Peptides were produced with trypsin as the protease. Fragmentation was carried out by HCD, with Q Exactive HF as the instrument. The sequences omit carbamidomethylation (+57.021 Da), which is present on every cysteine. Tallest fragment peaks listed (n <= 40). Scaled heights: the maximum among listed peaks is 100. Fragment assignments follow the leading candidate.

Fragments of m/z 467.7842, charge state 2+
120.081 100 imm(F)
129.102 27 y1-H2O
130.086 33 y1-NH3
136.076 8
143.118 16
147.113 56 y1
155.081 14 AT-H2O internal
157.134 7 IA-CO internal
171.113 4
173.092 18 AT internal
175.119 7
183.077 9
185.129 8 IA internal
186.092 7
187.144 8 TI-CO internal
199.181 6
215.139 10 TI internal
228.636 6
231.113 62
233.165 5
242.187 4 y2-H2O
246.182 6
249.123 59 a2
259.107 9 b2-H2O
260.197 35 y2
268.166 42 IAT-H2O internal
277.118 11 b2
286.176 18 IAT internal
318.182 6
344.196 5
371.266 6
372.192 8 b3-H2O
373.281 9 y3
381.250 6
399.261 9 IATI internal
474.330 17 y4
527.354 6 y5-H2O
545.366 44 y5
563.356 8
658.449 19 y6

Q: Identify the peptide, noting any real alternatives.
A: EFIATIIK
Assignment confidence: 99%
Next best: none

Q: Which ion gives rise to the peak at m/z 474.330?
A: m/z: 474.330 | Ion: y4 | Description: the last 4 residues (TIIK), charge 1+

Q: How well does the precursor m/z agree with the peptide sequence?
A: Referenced to the computed m/z of 467.7840, the error is +0.4 ppm.